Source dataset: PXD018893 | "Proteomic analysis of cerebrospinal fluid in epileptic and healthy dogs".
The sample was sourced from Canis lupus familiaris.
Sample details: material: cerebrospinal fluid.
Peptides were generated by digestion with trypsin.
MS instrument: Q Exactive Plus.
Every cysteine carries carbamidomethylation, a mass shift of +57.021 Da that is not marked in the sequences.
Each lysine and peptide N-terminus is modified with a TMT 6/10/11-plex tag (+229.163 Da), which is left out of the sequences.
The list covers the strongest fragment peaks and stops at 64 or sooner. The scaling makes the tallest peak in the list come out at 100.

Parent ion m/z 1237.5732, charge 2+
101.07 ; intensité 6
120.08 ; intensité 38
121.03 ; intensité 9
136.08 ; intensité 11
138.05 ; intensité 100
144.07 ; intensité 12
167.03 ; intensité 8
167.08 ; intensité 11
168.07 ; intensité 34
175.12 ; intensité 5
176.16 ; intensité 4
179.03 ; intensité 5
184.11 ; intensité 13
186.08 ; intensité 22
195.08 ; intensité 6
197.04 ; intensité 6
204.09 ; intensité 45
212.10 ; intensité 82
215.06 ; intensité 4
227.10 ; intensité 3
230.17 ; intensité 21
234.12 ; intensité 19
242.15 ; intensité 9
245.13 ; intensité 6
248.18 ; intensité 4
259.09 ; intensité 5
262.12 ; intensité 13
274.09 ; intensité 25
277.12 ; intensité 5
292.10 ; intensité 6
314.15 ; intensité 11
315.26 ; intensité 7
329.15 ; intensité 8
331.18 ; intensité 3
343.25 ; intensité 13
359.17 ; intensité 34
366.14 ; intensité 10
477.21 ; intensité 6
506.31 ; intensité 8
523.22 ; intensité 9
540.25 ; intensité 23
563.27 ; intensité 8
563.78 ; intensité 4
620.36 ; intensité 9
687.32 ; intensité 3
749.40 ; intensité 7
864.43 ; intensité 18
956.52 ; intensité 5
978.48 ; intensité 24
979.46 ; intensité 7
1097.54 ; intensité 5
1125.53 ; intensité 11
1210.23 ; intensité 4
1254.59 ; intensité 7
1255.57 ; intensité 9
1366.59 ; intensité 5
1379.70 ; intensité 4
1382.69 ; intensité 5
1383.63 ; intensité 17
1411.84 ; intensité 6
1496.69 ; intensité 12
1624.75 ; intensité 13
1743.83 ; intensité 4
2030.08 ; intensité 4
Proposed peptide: IYNEDNFEELQYFPNFY
ID confidence: 99%
Lower-ranked matches: nothing close
Modifications: only the fixed ones
Calculated monoisotopic mass: 2473.1317 Da
Measured neutral mass: 2473.132 Da
Order not shown by the fragments: P14-N15, F16-Y17
Annotated peaks:
y2: 329.15
y4: 540.25
y5: 687.32
b1: 343.25
b2: 506.31
b3: 620.36
b4: 749.40
b5: 864.43
b6: 978.48
b7: 1125.53
b8: 1254.59
b9: 1383.63
b10: 1496.69
b11: 1624.75
y4-NH3: 523.22
b9-NH3: 1366.59
a1: 315.26
a7: 1097.54
int FPN: 359.17
imm. Q: 101.07
imm. F: 120.08
imm. Y: 136.08
cleaved tag: 230.17